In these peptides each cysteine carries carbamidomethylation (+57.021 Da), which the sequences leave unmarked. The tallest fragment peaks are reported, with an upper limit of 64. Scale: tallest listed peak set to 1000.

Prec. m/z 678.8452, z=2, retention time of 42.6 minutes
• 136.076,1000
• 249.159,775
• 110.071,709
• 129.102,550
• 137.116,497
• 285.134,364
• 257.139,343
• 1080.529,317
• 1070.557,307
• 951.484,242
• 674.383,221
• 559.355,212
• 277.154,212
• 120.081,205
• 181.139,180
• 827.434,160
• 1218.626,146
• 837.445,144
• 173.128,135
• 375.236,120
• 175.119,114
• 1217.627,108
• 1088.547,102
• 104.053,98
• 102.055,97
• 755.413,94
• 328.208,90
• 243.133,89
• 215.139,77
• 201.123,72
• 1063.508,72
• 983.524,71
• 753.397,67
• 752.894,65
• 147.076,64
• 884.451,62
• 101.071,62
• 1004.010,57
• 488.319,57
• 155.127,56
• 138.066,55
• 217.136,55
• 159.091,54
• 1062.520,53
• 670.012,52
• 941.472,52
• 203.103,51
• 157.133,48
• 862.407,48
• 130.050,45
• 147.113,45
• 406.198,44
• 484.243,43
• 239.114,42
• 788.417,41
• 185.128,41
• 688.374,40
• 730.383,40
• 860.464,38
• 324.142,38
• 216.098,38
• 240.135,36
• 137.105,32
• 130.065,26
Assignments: y3 +RVT 375.24; y4 +I 488.32; y5 +A 559.36; y6 +D 674.38; y7 +Y 837.45; y8 +N 951.48; y9 +E 1080.53; b2 +YL 277.15; b3 +E 406.20; y1-18 102.06; y2-18 201.12; y9-18 1062.52; y9-17 1063.51; a2 249.16; Imm-Y 136.08
ID: YLENYDAIRVT
Confidence: confident
Modified residues: none
Theoretical neutral mass: 1355.6721 Da
Precursor error: +2.7 ppm
Cleavages seen: 7 of 10
From protein: Ubiquitin carboxyl-terminal hydrolase isozyme L3 (UCHL3, P15374)
Location: 137-147
Taxon: Homo sapiens
Residues the ladder does not order: Y1-L2, R9-T11

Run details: Sampled organism(s): Homo sapiens. The sample: material: cell lysate; method: SILAC, Q Exactive; silac pair: MCF-10A vs MCF-7. Dissociation method: HCD.